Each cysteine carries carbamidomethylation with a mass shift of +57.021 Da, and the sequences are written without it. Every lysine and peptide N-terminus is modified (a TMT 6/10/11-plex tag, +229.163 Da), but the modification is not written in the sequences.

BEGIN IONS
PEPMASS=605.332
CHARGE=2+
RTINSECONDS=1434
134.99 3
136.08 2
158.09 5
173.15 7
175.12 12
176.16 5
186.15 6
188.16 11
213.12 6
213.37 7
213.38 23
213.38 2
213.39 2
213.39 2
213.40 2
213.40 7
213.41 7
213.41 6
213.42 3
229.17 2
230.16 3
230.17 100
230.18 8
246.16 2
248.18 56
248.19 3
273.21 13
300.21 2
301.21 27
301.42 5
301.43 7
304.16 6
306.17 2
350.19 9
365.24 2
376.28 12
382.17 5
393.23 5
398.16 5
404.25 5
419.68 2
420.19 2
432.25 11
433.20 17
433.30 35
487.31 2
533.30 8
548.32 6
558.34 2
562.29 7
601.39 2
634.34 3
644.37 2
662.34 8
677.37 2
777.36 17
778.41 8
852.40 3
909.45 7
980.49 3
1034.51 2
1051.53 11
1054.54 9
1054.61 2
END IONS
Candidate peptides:
1. AMTEDGK (prob. 99%)
Modifications: only the fixed ones | Chemical formula: C45[13C]8H90N10[15N]2O17S | Calculated monoisotopic mass: 1208.6477 Da | Explained intensity: 46% | Backbone bonds with an ion: 6 of 6 | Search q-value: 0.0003
Annotation: 230.17 intact tag; 273.21 a1; 301.21 b1; 376.28 y1; 404.25 a2; 432.25 b2; 433.30 y2; 533.30 b3; 548.32 y3; 634.34 a4; 662.34 b4; 677.37 y4; 777.36 b5; 778.41 y5; 909.45 y6

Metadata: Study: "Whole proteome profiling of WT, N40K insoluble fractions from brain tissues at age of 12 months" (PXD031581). The specimen is from Mus musculus. Experimental condition: run type: fraction series; material: hippocampus; time: 12 months of age; extract: RIPA-insoluble fraction (8 M urea, 2% SDS); tmt mix: wild type and N40K transgenic; fraction: 32. Digestion protease: trypsin. Fragmentation: HCD; instrument: Q Exactive HF.